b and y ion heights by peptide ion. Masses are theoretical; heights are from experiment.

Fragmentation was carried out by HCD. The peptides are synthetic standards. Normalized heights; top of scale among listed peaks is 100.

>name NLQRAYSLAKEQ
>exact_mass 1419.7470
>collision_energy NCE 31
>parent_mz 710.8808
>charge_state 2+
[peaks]
147.08 <9> [y1]
228.13 <4> [b2]
276.12 <10> [y2]
338.19 <3> [y6 2+]
404.21 <31> [y3]
417.22 <4> [b7 2+]
475.25 <16> [y4]
509.28 <6> [b9 2+]
512.29 <4> [b4]
583.33 <7> [b5]
637.85 <100> [b11 2+]
675.37 <6> [y6]
746.39 <12> [b6]
833.43 <13> [b7]
946.51 <37> [b8]
1017.55 <86> [b9]
1145.64 <39> [b10]
1274.69 <7> [b11]
$$$$

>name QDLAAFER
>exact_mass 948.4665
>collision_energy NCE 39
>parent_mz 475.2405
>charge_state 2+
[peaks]
175.12 <100> [y1]
244.09 <20> [b2]
304.16 <13> [y2]
357.18 <6> [b3]
428.21 <2> [b4]
451.23 <38> [y3]
522.27 <76> [y4]
593.30 <81> [y5]
706.39 <40> [y6]
821.42 <13> [y7]
$$$$

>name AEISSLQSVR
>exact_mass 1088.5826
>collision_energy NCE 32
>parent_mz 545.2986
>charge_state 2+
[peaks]
175.12 <5> [y1]
201.09 <44> [b2]
274.19 <1> [y2]
314.17 <4> [b3]
361.22 <9> [y3]
401.20 <2> [b4]
445.26 <1> [y8 2+]
489.28 <16> [y4]
602.36 <12> [y5]
689.39 <32> [y6]
776.43 <100> [y7]
889.51 <45> [y8]
$$$$

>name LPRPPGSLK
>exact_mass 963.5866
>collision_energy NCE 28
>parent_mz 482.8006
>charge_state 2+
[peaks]
147.11 <100> [y1]
211.14 <4> [b2]
260.20 <22> [y2]
353.21 <10> [b7 2+]
367.25 <11> [b3]
377.73 <5> [y7 2+]
409.75 <5> [b8 2+]
426.26 <68> [y8 2+]
501.30 <15> [y5]
598.36 <20> [y6]
618.37 <8> [b6]
705.40 <59> [b7]
754.46 <10> [y7]
818.49 <93> [b8]
851.51 <26> [y8]
$$$$

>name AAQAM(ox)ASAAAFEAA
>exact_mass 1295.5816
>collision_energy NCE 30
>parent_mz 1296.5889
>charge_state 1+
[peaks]
271.14 <45> [b3]
342.18 <36> [b4]
489.21 <85> [b5]
560.25 <70> [b6]
647.28 <57> [b7]
718.32 <80> [b8]
789.36 <100> [b9]
860.39 <58> [b10]
1007.46 <21> [b11]
$$$$

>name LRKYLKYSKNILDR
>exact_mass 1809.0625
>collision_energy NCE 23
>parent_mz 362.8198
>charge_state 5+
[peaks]
175.12 <24> [y1]
202.12 <3> [y3 2+]
258.66 <1> [y4 2+]
268.18 <2> [b6 3+]
270.19 <2> [b2]
281.18 <3> [b4 2+]
290.15 <100> [y2]
322.54 <2> [b7 3+]
336.85 <2> [y8 3+]
337.72 <2> [b5 2+]
379.73 <2> [y6 2+]
394.24 <5> [b9 3+]
398.29 <4> [b3]
401.77 <11> [b6 2+]
403.23 <44> [y3]
417.25 <6> [y10 3+]
423.25 <7> [y7 2+]
432.26 <27> [b10 3+]
469.95 <26> [b11 3+]
471.60 <2> [y11 3+]
483.30 <3> [b7 2+]
504.78 <5> [y8 2+]
516.31 <4> [y4]
526.82 <2> [b8 2+]
561.35 <2> [b4]
568.82 <1> [y9 2+]
590.86 <10> [b9 2+]
630.36 <4> [y5]
647.89 <9> [b10 2+]
674.43 <4> [b5]
$$$$

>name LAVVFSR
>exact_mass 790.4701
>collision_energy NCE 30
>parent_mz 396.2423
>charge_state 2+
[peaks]
175.12 <8> [y1]
185.13 <54> [b2]
254.65 <1> [y4 2+]
262.15 <5> [y2]
284.20 <11> [b3]
409.22 <57> [y3]
508.29 <76> [y4]
607.36 <100> [y5]
678.39 <55> [y6]
$$$$

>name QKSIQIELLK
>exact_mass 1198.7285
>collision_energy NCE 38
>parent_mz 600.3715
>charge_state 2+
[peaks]
147.11 <100> [y1]
257.16 <7> [b2]
260.20 <68> [y2]
344.19 <10> [b3]
349.71 <2> [b6 2+]
373.28 <47> [y3]
457.28 <7> [b4]
502.32 <40> [y4]
536.34 <6> [y9 2+]
585.34 <2> [b5]
615.41 <34> [y5]
698.42 <2> [b6]
743.47 <26> [y6]
827.46 <3> [b7]
856.55 <13> [y7]
943.58 <44> [y8]
1071.68 <3> [y9]
$$$$

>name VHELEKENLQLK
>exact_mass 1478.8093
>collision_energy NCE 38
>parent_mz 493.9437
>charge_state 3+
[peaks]
147.11 <50> [y1]
237.13 <100> [b2]
240.13 <23> [b4 2+]
260.20 <37> [y2]
366.18 <56> [b3]
388.26 <12> [y3]
433.22 <2> [b7 2+]
436.76 <10> [y7 2+]
479.26 <12> [b4]
490.25 <2> [b8 2+]
501.34 <16> [y4]
546.79 <2> [b9 2+]
557.83 <6> [y9 2+]
608.30 <14> [b5]
615.38 <27> [y5]
622.35 <5> [y10 2+]
690.88 <6> [y11 2+]
744.43 <28> [y6]
872.52 <15> [y7]
979.48 <1> [b8]
1001.56 <8> [y8]
1114.65 <4> [y9]
1243.69 <2> [y10]
$$$$

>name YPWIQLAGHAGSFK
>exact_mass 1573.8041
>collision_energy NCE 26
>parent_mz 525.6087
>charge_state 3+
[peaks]
147.11 <13> [y1]
261.12 <21> [b2]
323.67 <11> [y6 2+]
352.18 <6> [y7 2+]
438.23 <8> [y4]
444.24 <6> [y9 2+]
447.20 <3> [b3]
508.27 <18> [y10 2+]
509.27 <15> [y5]
533.78 <6> [b9 2+]
560.29 <8> [b4]
564.81 <39> [y11 2+]
569.30 <2> [b10 2+]
646.33 <3> [y6]
657.85 <61> [y12 2+]
688.35 <10> [b5]
703.35 <21> [y7]
706.38 <100> [y13 2+]
774.39 <19> [y8]
801.43 <6> [b6]
887.47 <18> [y9]
929.49 <3> [b8]
1015.53 <13> [y10]
1128.62 <5> [y11]
$$$$

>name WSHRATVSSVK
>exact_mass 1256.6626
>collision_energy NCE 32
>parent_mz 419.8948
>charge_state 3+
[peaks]
147.11 <72> [y1]
246.18 <13> [y2]
274.12 <4> [b2]
319.66 <1> [b5 2+]
333.21 <8> [y3]
420.25 <21> [y4]
424.25 <6> [y8 2+]
463.24 <6> [b8 2+]
492.78 <38> [y9 2+]
506.75 <3> [b9 2+]
519.31 <6> [y5]
536.30 <100> [y10 2+]
567.28 <1> [b4]
620.36 <3> [y6]
691.40 <5> [y7]
838.43 <5> [b7]
847.50 <2> [y8]
1012.50 <3> [b9]
$$$$

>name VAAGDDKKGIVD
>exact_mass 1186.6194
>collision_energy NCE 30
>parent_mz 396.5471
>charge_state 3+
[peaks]
134.04 <28> [y1]
171.11 <52> [b2]
233.11 <56> [y2]
242.15 <3> [b3]
330.21 <8> [y6 2+]
387.72 <23> [y7 2+]
445.23 <15> [y8 2+]
473.75 <69> [y9 2+]
478.26 <11> [b10 2+]
509.26 <100> [y10 2+]
531.31 <16> [y5]
544.78 <91> [y11 2+]
659.41 <12> [y6]
774.44 <13> [y7]
785.42 <24> [b8]
842.44 <4> [b9]
889.46 <6> [y8]
946.48 <23> [y9]
955.52 <3> [b10]
$$$$

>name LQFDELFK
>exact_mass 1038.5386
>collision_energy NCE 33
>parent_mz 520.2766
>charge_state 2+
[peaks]
147.11 <15> [y1]
242.15 <29> [b2]
294.18 <32> [y2]
407.27 <13> [y3]
536.31 <16> [y4]
651.33 <17> [y5]
798.40 <100> [y6]
926.46 <17> [y7]
$$$$

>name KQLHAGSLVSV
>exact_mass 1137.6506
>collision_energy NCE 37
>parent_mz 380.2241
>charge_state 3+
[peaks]
118.09 <100> [y1]
205.12 <66> [y2]
254.16 <21> [b4 2+]
257.16 <6> [b2]
289.67 <6> [b5 2+]
318.18 <20> [b6 2+]
361.70 <24> [b7 2+]
370.24 <6> [b3]
507.30 <24> [b4]
561.32 <6> [y6]
578.34 <6> [b5]
635.36 <7> [b6]
722.39 <31> [b7]
835.48 <12> [b8]
$$$$